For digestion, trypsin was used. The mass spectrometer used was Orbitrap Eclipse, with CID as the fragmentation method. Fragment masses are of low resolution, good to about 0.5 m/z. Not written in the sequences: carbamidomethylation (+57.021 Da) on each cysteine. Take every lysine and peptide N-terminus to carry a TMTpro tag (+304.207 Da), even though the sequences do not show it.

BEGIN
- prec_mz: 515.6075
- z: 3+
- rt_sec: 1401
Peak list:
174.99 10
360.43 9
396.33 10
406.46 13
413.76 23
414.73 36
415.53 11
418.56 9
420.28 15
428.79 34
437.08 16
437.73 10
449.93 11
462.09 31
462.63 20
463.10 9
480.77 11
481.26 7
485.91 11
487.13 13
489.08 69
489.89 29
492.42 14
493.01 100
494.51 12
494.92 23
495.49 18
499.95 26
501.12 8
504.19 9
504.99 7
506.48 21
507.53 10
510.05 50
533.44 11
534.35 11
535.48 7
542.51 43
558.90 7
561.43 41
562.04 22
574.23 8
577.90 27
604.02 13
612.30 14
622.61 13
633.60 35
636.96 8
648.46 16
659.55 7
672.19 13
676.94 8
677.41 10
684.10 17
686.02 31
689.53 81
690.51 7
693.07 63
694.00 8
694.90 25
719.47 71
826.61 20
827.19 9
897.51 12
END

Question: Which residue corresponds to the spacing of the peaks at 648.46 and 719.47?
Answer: Observed 71.01, residue mass 71.04, matched to alanine (A).

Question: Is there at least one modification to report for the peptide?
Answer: None.

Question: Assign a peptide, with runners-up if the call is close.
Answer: TQNAHQVASER 99%

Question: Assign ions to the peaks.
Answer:
b_1: 406.46
y_7^2: 413.76
b_5^2: 428.79
y_4: 462.09
b_6^2: 493.01
y_9^2 or a_2: 506.48
p-18^3: 510.05
b_7^2: 542.51
y_5: 561.43
b_8^2: 577.90
b_3: 648.46
b_10-18^2: 676.94
b_10^2: 686.02
y_6: 689.53
y_6+i: 690.51
b_4: 719.47
y_7: 826.61
y_8: 897.51

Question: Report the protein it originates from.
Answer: Nuclear receptor-interacting protein 1 (Nrip1, Q8CBD1), residues 288 to 298.

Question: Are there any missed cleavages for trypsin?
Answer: No missed sites.

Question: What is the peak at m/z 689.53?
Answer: That's y_6 at m/z 689.53, in other words the last 6 residues (QVASER), charge 1+.